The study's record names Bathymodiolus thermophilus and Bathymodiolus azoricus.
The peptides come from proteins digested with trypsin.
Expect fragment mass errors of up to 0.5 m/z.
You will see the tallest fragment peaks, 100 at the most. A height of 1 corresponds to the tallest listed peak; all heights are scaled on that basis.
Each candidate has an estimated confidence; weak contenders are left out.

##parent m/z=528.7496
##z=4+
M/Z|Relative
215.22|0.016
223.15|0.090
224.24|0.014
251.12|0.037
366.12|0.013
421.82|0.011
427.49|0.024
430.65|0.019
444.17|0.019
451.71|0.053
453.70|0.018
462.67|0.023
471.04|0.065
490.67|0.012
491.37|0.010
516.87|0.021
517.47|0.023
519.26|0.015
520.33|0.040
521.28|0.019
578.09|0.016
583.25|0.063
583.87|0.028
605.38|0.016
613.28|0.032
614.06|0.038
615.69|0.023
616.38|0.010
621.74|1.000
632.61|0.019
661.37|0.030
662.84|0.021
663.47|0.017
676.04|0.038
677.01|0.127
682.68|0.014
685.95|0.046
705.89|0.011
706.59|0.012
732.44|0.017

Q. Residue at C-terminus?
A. Lysine, i.e. K.

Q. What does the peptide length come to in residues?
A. 19 amino acid residues.

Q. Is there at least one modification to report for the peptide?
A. No, none to report.

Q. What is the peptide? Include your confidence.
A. SYDWHVVAVDGHDADAINK, secure, 99%

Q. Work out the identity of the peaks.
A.
662.84,y13²⁺
621.74,y17³⁺
251.12,b2
223.15,a2 or y4²⁺

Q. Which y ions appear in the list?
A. y13 and y17.